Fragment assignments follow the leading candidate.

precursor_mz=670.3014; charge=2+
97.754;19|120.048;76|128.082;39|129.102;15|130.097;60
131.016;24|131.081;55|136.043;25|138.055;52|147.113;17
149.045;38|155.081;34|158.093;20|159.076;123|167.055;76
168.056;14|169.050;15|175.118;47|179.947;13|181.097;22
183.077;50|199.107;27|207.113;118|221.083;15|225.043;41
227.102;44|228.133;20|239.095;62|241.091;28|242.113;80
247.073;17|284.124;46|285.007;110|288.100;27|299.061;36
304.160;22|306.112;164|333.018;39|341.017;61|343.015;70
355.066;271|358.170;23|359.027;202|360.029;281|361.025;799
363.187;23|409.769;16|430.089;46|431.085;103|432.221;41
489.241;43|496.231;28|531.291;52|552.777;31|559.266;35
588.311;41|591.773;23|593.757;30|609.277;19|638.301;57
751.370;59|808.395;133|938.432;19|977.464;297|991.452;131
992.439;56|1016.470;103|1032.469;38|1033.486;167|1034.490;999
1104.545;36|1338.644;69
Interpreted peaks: 175.118 y1; 489.241 y3; 588.311 y4; 751.370 y5; 808.395 y6; 1034.490 y8; 159.076 b2; 306.112 b3; 158.093 y1-NH3; 1016.470 y8-H2O; 242.113 b3-CH4SO; 288.100 b3-H2O; 131.081 a2; 638.301 prec-CH4SO^2; 284.124 PEG internal
Interpretation: SAM[Oxidation]PEGYVQE[Carbamidomethyl]R - 50%

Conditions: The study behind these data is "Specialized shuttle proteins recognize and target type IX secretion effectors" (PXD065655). Taxonomy: Flavobacterium johnsoniae. Recorded for this sample: strain: CJ1827 (streptomycin-resistant derivative of ATCC 17061); material: cell lysate; medium: Casitone Yeast Extract (CYE); extract: anti-GFP co-immunoprecipitation after DSSO cross-linking. The peptides result from digestion with trypsin. Mass spectrometer used: Q Exactive Plus. Multiply charged fragments may be listed at their singly charged m/z, since the data were charge-deconvoluted.